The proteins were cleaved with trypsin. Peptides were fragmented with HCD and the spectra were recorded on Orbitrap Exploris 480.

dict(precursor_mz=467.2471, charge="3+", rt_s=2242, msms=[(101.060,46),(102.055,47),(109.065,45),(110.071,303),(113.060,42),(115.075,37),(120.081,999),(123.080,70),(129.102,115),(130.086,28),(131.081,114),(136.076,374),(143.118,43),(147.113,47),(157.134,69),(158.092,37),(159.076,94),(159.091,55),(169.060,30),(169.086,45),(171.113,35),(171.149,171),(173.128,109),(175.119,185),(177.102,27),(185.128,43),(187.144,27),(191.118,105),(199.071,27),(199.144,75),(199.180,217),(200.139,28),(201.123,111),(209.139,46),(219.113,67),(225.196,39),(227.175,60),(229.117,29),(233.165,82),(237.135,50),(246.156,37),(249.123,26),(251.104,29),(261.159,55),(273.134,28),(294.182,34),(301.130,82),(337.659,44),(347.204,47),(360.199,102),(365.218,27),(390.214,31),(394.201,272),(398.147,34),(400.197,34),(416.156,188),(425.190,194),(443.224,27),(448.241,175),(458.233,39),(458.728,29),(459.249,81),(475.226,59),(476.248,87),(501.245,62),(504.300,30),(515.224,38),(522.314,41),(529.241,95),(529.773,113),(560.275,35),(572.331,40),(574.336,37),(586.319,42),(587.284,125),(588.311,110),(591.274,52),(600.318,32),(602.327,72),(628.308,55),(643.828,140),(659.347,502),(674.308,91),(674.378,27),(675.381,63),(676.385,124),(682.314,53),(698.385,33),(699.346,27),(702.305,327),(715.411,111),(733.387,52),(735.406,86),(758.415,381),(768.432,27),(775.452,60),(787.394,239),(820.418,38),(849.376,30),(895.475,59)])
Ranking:
  ILDYHVALDNAR - firm, 99%
Mods: none
Molecular formula: C62H98N18O19
Precursor error: -4.3 ppm
Bond coverage: 11 of 11
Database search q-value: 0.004
Neutral mass: 1398.719 Da
Cleavage: one end was not made by the enzyme
Order taken from the database: none
Identified fragments: 659.347 = y6, 758.415 = y7, 136.076 = Y immonium, 110.071 = H immonium, 199.180 = a2, 416.156 = internal-DYH, 175.119 = y1, 448.241 = y8(2+), 643.828 = y11(2+), 587.284 = y10(2+), 529.773 = y9(2+), 588.311 = y5, 360.199 = y3, 529.241 = internal-LDYH, 227.175 = b2, 475.226 = y4, 895.475 = y8, 515.224 = internal-DYHV, 158.092 = y1-NH3, 246.156 = y2, 400.197 = internal-YHV